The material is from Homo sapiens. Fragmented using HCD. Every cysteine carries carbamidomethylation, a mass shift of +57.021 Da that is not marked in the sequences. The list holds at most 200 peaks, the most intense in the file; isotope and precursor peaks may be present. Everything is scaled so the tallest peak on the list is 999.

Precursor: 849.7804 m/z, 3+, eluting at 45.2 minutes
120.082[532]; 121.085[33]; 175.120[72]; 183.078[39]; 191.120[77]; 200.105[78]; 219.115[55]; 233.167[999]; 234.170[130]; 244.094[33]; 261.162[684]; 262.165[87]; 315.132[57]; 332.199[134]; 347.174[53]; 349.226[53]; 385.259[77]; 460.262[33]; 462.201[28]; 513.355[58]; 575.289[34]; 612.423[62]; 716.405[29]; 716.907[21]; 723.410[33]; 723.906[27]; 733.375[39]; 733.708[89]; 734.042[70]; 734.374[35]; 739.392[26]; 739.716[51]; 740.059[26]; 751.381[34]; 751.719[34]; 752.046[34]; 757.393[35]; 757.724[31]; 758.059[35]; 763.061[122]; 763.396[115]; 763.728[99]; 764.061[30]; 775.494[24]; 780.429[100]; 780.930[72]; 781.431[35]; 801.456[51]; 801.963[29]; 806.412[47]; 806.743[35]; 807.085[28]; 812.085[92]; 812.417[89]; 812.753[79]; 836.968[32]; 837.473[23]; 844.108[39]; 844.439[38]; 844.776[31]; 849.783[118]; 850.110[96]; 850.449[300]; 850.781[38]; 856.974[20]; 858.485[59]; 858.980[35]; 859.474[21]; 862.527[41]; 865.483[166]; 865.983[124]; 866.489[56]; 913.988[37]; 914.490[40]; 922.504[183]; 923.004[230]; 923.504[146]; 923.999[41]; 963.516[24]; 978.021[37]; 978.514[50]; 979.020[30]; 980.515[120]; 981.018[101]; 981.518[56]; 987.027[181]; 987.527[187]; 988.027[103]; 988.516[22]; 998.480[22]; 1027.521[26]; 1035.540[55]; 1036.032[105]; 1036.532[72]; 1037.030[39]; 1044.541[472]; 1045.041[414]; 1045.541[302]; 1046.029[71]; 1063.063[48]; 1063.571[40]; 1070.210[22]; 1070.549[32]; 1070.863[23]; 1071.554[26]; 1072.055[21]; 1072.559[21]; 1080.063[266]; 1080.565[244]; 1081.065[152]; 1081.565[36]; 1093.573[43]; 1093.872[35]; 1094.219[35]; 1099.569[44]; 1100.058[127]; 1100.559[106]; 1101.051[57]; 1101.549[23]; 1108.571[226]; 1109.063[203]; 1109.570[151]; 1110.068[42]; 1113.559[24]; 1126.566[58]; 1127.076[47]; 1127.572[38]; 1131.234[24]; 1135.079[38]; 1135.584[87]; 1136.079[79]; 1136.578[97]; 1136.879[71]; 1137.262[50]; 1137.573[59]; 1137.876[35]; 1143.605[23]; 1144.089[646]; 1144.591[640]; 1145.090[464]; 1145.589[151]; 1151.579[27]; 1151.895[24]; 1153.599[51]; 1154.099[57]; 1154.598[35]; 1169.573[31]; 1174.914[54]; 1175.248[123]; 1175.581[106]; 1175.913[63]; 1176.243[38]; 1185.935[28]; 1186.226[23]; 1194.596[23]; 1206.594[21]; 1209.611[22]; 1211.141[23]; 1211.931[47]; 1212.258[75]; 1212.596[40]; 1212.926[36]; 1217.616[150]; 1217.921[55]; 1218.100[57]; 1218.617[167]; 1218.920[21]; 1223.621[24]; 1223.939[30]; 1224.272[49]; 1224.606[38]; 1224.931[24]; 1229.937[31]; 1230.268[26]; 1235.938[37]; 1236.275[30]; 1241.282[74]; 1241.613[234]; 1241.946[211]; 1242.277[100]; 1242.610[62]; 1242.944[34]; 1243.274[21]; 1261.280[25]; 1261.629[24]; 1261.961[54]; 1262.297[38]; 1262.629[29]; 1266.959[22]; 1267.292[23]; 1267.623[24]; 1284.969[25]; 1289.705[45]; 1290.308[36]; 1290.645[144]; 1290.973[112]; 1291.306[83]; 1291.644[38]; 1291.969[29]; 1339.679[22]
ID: IFAQDENGINRPVCSYVKPLRA
Est. probability: 99%
Not ruled out: nothing close
Mass error: +5.1 ppm | Backbone bonds with an ion: 13 of 21 | Organism: Homo sapiens | Measured neutral mass: 2546.319 Da | Order not fixed by the main ion series: P12-V13, C14-L20, R21-A22
Peak assignments:
mz,ion
233.167,a2
261.162,b2
1144.089,y20(2+)
1144.591,y20(2+) M+1
120.082,imm(F)
1044.541,y18(2+)
1145.090,y20(2+) M+2
1045.041,y18(2+) M+1
1045.541,y18(2+) M+2
1241.613,b11-NH3
923.004,y16(2+) M+1
1108.571,y19(2+)
987.527,y17(2+) M+1
922.504,y16(2+)
987.027,y17(2+)
865.483,y15(2+)
1145.589,y20(2+) M+3
1217.616,y21(2+)
923.504,y16(2+) M+2
332.199,b3
234.170,a2 M+1
1100.058,y19-NH3(2+)
865.983,y15(2+) M+1
763.061,y20(3+)
849.783,precursor(3+)
763.396,y20(3+) M+1
1100.559,y19-NH3(2+) M+1
1036.032,y18-NH3(2+)
988.027,y17(2+) M+2
780.429,y13(2+)
763.728,y20(3+) M+2
1136.578,y20-NH3(2+) M+2
850.110,precursor(3+) M+1
812.085,y21(3+)
812.417,y21(3+) M+1
1135.584,y20-NH3(2+)
262.165,b2 M+1
1136.079,y20-NH3(2+) M+1
812.753,y21(3+) M+2
200.105,internal AQ
191.120,internal FA-CO
780.930,y13(2+) M+1
1036.532,y18-NH3(2+) M+1
1242.610,b11-NH3 M+1
1101.051,y19-NH3(2+) M+2
315.132,internal AQD
866.489,y15(2+) M+2
219.115,internal FA
1035.540,y18-H2O(2+)
347.174,internal FAQ
978.514,y17-NH3(2+)
1289.705,y11
1099.569,y19-H2O(2+)
1093.573,y9
923.999,y16(2+) M+3
914.490,y16-NH3(2+) M+1
844.108,precursor-NH3(3+)
1037.030,y18-NH3(2+) M+2
1135.079,y20-H2O(2+)
844.439,precursor-NH3(3+) M+1
913.988,y16-NH3(2+)
978.021,y17-H2O(2+)
781.431,y13(2+) M+2
575.289,b5
244.094,internal QD
460.262,b4
121.085,imm(F) M+1
723.410,y12(2+)
836.968,y14(2+)
844.776,precursor-NH3(3+) M+2
979.020,y17-NH3(2+) M+1
764.061,y20(3+) M+3
462.201,internal FAQD
1151.579,b20(2+)
723.906,y12(2+) M+1
837.473,y14(2+) M+1
1101.549,y19-NH3(2+) M+3
856.974,y15-NH3(2+)